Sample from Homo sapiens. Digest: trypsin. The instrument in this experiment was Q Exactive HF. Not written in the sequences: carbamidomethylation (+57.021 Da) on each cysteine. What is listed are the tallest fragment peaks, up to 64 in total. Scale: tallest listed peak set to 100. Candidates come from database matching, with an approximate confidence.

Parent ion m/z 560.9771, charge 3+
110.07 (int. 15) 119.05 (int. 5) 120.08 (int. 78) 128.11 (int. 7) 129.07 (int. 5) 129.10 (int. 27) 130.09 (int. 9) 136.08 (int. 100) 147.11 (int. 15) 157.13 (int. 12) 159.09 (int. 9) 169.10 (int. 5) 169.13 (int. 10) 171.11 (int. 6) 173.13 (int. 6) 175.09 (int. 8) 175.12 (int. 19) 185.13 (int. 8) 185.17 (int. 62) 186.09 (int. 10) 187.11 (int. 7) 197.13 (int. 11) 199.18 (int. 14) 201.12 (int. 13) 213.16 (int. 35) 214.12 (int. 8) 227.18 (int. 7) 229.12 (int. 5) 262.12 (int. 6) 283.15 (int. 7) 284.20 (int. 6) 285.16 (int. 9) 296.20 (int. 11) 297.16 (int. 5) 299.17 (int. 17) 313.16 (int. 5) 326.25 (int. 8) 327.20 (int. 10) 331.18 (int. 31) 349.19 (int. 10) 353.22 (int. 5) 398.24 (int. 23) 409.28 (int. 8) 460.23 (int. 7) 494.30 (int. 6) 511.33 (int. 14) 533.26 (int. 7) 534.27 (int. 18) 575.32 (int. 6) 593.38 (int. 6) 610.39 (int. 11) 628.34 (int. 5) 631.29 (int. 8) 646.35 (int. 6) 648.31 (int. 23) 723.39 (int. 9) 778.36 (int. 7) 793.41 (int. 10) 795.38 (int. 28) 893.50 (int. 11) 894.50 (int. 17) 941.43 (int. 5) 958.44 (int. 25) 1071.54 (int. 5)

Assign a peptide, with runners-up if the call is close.
LVLVNALYFNGQW(ox)K (90%)

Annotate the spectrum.
Imm-Y 136.08 | Imm-F 120.08 | a2 185.17 | b2 213.16 | y2-H2O 331.18 | y6 795.38 | y1-H2O 129.10 | y7 958.44 | y5 648.31 | int LVNA 398.24 | y4 534.27 | int NAL 299.17 | y1 147.11 | int AL-CO 157.13 | b6 610.39 | y2 349.19 | int NA 186.09 | int LVN 327.20 | Imm-W 159.09 | y1-NH3 130.09 | int VNA 285.16 | int VN 214.12 | b3 326.25 | int AL 185.13 | int FN 262.12 | y8 1071.54